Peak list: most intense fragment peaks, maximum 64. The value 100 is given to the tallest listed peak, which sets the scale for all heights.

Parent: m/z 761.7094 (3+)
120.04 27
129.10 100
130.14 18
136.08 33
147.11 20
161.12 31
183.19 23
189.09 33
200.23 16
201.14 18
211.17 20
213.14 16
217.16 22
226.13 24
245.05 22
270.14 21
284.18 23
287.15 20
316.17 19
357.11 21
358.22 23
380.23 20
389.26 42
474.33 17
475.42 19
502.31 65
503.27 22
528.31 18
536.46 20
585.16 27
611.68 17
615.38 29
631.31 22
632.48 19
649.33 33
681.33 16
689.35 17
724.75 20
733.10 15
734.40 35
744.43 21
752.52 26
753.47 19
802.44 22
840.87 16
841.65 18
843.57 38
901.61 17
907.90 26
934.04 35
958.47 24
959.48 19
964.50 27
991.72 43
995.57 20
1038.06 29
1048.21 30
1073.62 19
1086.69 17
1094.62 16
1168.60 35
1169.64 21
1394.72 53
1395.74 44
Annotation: y1 at 147.11, y4 at 528.31, y6 at 843.57, y7 at 958.47, y8(2+) at 536.46, y9 at 1168.60, y10(2+) at 649.33, y11 at 1394.72, y14(2+) at 840.87, y16(2+) at 934.04, y17(2+) at 991.72, y18(2+) at 1048.21, b2 at 189.09, y1-H2O at 129.10, y2-NH3 at 201.14, b3-H2O at 284.18, a2 at 161.12, a4 at 389.26, imm(F) at 120.04, imm(Y) at 136.08, y9 M+1 at 1169.64, y11 M+1 at 1395.74
Potential peptides: {"TSLDSVSAKPEPIDWEFYAK": "confident, 99%"}
PTMs: none
Chemical formula: C105H155N23O34
Theoretical neutral mass: 2282.1107 Da
Matched intensity: 44%
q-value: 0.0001
Source protein: ATP synthase subunit d, mitochondrial (A0A913XA91)
Position in protein: 40-59
Organism: Exaiptasia diaphana
Precursor neutral mass: 2282.106 Da
Order not shown by the fragments: T1-S2, S5-V6, S7-K9, W15-E16, F17-A19

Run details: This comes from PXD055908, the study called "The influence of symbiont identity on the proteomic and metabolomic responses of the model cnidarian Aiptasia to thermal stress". The specimen is from Exaiptasia diaphana. Host fraction separated from symbionts by centrifugation, freeze-dried; proteins from metabolite-extraction pellet by filter-aided prep (SDC, reduction, alkylation, trypsin), C18 desalting; nanoLC C18 gradient, Orbitrap Fusion Lumos DDA top-20 HCD, ion-trap MS2. Experimental condition: material: host tissue fraction (symbionts removed). Protein digestion was performed with trypsin. Instrument: Orbitrap Fusion Lumos (fragmentation by HCD). Fragment tolerance: 0.5 m/z.